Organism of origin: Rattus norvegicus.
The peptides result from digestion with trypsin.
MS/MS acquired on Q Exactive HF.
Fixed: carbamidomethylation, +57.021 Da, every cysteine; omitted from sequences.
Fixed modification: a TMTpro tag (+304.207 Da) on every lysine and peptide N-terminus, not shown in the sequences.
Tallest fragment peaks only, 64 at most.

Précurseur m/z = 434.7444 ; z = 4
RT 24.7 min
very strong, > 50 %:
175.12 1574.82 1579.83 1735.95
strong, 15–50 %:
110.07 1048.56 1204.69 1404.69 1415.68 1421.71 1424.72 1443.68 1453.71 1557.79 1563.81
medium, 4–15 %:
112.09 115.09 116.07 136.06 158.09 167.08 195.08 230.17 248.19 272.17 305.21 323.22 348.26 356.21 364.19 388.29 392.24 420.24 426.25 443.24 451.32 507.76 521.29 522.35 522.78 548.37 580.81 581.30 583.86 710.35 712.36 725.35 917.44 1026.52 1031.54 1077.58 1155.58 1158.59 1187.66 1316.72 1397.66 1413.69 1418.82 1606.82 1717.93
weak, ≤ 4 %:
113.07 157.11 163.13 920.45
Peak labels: y1 +R (175.12), y4++ +EKD (426.25), y6 +PE (1077.58), y7++ +T(-18.01) (580.81), y8 +R (1316.72), b1 +D (420.24), b5++ (443.24), b6++ +E (507.76), b8+++ +KD (521.29), y1-H2O (157.11), y1-NH3 (158.09), a1 (392.24), prec (1735.95), Imm-R-NH3 (112.09), intact tag (305.21)
Suggested sequence: DRT(-18.01)PEEKDR
Probability: 0.85
Could also be: DRTPE(-18.01)EKDR (prob. 0.05)
Modifications: dehydration on T3; Formula: C61[13C]14H124N18[15N]4O24; Mass error: -1.4 ppm; Intensity explained: 29%; Cleavages seen: 6 of 8; Observed mass: 1734.948 Da